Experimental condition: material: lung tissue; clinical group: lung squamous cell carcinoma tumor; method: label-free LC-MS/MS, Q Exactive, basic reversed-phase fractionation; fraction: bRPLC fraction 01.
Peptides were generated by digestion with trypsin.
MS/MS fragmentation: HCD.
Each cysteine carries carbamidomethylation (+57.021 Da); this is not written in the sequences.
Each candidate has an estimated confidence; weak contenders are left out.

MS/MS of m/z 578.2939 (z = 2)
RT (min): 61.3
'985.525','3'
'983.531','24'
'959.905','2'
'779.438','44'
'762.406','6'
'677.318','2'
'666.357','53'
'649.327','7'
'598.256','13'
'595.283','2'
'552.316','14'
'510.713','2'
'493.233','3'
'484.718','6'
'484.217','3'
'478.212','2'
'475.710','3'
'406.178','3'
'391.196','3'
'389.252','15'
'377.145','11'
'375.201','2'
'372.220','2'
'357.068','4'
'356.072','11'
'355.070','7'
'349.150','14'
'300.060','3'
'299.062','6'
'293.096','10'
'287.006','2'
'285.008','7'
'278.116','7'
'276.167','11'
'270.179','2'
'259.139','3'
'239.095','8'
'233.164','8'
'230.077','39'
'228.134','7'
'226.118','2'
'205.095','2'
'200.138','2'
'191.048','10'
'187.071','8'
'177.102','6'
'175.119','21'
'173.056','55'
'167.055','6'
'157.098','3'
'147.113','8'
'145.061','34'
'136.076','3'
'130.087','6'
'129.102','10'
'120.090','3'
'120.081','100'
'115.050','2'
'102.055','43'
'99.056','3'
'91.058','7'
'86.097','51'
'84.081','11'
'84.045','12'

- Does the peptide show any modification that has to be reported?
  Yes: carbamylation on the N-terminus.

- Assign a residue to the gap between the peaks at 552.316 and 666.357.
  The peaks are 114.041 apart, matching asparagine (N) with residue mass 114.043.

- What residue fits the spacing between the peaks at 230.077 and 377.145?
  Gap 147.068: phenylalanine (F), residue mass 147.068.

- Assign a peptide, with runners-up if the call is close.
  (carb)-EGFINYLTR (very strong, 99%)

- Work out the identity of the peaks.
  175.119 is y1, 276.167 is y2, 389.252 is y3, 552.316 is y4, 666.357 is y5, 779.438 is y6, 983.531 is y8, 173.056 is b1, 230.077 is b2, 377.145 is b3, 259.139 is y2-NH3, 372.220 is y3-NH3, 649.327 is y5-NH3, 145.061 is a1, 349.150 is a3, 177.102 is int GF-CO, 200.138 is int IN-CO, 205.095 is int GF, 228.134 is int IN, 278.116 is int NY, 375.201 is int FIN, 391.196 is int INY, 84.045 is imm. E-H2O, 86.097 is imm. L/I, 102.055 is imm. E, 120.081 is imm. F, 136.076 is imm. Y

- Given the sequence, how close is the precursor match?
  m/z calculated: 578.2933. Resulting error: +1.1 ppm.

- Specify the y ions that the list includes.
  y1, y2, y3, y4, y5, y6 and y8.

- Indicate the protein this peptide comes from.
  Kunitz-type protease inhibitor 1 (SPINT1, O43278), residues 135 to 143.

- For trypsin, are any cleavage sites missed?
  No missed sites.